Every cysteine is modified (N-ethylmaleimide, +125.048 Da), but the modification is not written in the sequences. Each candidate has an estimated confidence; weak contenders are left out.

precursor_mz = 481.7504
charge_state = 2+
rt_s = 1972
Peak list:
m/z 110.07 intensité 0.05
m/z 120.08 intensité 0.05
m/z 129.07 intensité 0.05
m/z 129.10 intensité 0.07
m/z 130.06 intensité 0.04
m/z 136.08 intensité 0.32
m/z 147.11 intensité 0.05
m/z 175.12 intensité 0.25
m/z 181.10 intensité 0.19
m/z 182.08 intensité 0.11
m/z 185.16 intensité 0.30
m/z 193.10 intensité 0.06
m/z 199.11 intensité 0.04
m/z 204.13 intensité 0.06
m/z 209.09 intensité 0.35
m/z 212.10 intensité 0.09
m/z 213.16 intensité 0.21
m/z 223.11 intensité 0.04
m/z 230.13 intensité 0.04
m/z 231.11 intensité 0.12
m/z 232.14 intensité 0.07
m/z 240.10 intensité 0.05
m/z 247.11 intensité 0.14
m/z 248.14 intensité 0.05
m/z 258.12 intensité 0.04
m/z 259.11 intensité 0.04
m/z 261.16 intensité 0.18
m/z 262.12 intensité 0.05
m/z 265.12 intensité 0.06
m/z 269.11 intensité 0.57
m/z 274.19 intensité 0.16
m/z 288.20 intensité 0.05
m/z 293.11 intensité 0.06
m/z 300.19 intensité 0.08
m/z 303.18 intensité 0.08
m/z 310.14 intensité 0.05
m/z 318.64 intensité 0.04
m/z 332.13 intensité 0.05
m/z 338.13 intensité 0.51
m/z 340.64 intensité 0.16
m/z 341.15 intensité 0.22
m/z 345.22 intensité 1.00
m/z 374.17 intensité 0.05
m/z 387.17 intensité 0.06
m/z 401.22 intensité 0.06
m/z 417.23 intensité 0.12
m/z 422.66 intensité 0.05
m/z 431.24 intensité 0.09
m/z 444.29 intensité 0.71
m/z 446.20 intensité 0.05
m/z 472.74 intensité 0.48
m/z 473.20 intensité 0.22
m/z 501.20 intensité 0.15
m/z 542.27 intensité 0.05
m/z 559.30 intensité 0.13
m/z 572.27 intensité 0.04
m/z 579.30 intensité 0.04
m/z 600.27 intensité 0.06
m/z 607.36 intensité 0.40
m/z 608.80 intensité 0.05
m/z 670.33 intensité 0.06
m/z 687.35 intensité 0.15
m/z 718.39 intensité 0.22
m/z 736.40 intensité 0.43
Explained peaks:
ion	m/z
y3	345.22
y4	444.29
b3-H2O	338.13
y6	736.40
y5	607.36
b2-H2O	209.09
imm. Y	136.08
y1	175.12
y6-H2O	718.39
y2	274.19
b4-H2O	501.20
y7²⁺	417.23
int. EY	293.11
b5-H2O	600.27
int. EY-CO	265.12
a2	199.11
Putative IDs:
#1 EPEYVAVR (99%)
Modified residues: none; Chemical formula: C43H67N11O14; Precursor error: -0.7 ppm; Explained intensity: 49%; Bond coverage: 7 of 7; Measured neutral mass: 961.486 Da; Residues whose order the peaks leave open: none

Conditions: Species listed for the study: Yarrowia lipolytica and Rhodotorula toruloides. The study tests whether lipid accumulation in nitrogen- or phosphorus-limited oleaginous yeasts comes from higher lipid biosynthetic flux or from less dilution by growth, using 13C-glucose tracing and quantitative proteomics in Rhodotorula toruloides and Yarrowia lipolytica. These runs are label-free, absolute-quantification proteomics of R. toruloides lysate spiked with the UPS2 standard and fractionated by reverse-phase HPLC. Digestion was done with trypsin. Fragmented using HCD.